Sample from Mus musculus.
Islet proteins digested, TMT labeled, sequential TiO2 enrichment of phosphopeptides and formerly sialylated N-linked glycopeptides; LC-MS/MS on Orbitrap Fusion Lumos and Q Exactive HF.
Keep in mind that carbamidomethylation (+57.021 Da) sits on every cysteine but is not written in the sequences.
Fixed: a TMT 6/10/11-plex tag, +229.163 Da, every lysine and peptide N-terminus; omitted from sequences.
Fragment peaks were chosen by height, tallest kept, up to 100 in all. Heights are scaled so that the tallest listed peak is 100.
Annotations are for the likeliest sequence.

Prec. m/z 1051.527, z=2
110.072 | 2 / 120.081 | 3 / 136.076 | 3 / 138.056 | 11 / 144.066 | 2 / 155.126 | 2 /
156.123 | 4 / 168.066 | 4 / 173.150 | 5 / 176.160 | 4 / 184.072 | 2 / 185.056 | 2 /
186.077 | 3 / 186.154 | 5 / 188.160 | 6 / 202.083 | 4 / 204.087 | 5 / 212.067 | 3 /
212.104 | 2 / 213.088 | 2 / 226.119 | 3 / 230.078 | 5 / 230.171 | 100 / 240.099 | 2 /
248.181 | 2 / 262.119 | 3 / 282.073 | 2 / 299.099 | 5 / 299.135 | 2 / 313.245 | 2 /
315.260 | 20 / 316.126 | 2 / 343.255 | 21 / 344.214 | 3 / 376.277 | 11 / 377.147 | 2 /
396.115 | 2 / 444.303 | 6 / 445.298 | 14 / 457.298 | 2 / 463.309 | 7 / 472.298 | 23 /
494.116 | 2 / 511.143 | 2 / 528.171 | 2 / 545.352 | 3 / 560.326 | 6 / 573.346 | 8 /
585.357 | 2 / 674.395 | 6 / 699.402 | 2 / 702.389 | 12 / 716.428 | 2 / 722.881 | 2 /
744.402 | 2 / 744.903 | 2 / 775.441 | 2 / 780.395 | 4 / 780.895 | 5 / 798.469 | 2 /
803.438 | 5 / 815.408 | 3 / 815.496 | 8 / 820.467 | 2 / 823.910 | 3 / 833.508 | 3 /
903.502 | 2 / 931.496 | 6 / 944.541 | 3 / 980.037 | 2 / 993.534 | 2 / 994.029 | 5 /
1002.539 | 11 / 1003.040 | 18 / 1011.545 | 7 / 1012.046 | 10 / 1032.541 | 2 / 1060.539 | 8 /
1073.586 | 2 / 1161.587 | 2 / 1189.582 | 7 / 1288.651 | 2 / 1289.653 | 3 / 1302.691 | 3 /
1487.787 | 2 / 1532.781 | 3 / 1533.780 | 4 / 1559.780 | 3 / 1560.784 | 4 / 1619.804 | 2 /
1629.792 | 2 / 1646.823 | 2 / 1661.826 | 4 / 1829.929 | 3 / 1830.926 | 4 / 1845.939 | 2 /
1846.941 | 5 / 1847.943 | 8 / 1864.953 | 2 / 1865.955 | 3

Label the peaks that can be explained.
tag ion 230.17; a(1) 315.26; b(1) 343.26; y(1) 376.28; a(2) 444.30; y(2)-H3PO4 445.30; b(2) 472.30; a(3) 545.35; y(3)-H3PO4 560.33; b(3) 573.35; a(4) 674.40; b(4) 702.39; y(4)-H3PO4 716.43; b(10)++ 722.88; a(5) 775.44; b(11)++ 780.40; b(11)++ M+1 780.90; b(5) 803.44; y(5)-H3PO4 815.50; a(6) 903.50; b(6) 931.50; y(6)-H3PO4 944.54; precursor-H3PO4++ 1002.54; precursor-H3PO4++ M+1 1003.04; a(7) 1032.54; b(7) 1060.54; y(7)-H3PO4 1073.59; a(8) 1161.59; b(8) 1189.58; b(9) 1288.65; b(9) M+1 1289.65; y(9)-H3PO4 1302.69; y(11)-H3PO4 1532.78; y(11)-H3PO4 M+1 1533.78; b(11) 1559.78; b(11) M+1 1560.78; y(12)-H3PO4 1661.83

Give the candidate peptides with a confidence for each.
IETQ(+0.98)TQEEVRDS(+79.97)K
Confidence: confident
Could also be: none in contention

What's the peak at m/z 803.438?
For m/z 803.438, the assignment is b(5): the first 5 residues (IETQT), charge 1+.